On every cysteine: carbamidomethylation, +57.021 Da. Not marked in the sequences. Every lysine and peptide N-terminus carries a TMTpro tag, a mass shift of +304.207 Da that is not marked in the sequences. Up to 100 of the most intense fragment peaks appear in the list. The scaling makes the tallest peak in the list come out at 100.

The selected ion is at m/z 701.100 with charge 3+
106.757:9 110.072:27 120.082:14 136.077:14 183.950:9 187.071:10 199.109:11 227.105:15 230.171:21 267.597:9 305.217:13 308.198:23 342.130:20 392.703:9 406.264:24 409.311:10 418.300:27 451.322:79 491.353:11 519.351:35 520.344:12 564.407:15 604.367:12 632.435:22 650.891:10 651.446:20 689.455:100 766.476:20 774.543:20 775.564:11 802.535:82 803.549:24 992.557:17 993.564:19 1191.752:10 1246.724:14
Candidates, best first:
* TLLGLPPLPEDSIK: 99%
PTMs: only the fixed ones | Molecular formula: C85[13C]14H167N17[15N]4O27 | Bond coverage: 10 of 13 | Precursor neutral mass: 2100.278 Da | Order taken from the database: P6-L8, P9-E10
Interpreted peaks:
- 451.322: y1
- 564.407: y2
- 651.446: y3
- 766.476: y4
- 992.557: y6
- 406.264: b1
- 519.351: b2
- 632.435: b3
- 689.455: b4
- 802.535: b5
- 491.353: a2
- 774.543: a5
- 199.109: int PE-CO
- 227.105: int PE
- 308.198: int LPP
- 342.130: int PED
- 305.217: tag ion
- 993.564: y6 13C

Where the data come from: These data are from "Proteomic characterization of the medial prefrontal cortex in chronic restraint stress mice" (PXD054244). The material is from Mus musculus. Sample conditions: material: medial prefrontal cortex. Proteins were proteolysed with trypsin. Source instrument: Orbitrap Fusion Lumos.